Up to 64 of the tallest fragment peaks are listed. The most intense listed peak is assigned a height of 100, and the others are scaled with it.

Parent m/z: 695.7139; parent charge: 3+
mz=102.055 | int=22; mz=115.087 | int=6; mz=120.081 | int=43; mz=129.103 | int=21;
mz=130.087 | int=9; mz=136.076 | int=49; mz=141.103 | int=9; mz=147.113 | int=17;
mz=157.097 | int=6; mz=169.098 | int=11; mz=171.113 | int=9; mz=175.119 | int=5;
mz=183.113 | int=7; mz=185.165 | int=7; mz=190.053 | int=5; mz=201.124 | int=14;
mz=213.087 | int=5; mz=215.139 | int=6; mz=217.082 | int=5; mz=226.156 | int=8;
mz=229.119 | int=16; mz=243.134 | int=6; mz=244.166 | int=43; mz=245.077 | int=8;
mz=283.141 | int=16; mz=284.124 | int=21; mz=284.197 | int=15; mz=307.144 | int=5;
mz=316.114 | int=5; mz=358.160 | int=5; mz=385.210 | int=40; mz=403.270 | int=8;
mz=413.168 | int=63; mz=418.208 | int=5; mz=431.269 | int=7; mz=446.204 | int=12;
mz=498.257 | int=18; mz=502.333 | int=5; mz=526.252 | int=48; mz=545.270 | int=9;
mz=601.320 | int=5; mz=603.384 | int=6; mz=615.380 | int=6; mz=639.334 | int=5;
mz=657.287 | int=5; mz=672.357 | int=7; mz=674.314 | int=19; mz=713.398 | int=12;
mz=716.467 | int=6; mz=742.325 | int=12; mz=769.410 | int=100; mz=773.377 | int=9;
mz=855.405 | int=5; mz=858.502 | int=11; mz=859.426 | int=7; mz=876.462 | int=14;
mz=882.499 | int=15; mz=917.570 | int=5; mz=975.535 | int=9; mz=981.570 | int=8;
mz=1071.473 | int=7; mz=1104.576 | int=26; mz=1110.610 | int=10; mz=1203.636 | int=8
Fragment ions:
  147.113 y1
  244.166 y2
  601.320 y5
  672.357 y6
  769.410 y7
  385.210 y7²⁺
  882.499 y8
  981.570 y9
  1110.610 y10
  171.113 b2
  284.197 b3
  431.269 b4
  713.398 b7
  876.462 b8
  975.535 b9
  1104.576 b10
  1203.636 b11
  129.103 y1-H2O
  130.087 y1-NH3
  226.156 y2-H2O
  403.270 a4
  141.103 int PA-CO
  169.098 int PA
  201.124 int VE-CO
  215.139 int EI-CO
  217.082 int DE-CO
  229.119 int VE
  243.134 int EI
  245.077 int DE
  283.141 int PAN
  284.124 int PAD
  316.114 int ADE
  358.160 int DEI
  413.168 int PADE
  446.204 int PANY
  526.252 int PADEI
  545.270 int PANYV
  674.314 int PANYVE
  102.055 imm E
  120.081 imm F
  136.076 imm Y
Possible sequences: {"LGIFPANYVEVLPADEIPK": "very high, 99%"}
Modified residues: none
Monoisotopic mass: 2084.1194 Da
Error: +0.2 ppm
Observed mass: 2084.120 Da
Stretches of unproven order: L1-G2, P5-N7, D15-I17

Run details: The biological source of the sample is Homo sapiens. Recorded for this sample: material: cells; extract: HLA class I bound peptides (immunoprecipitation); fraction: SCX fraction 1. Ions fragmented via HCD.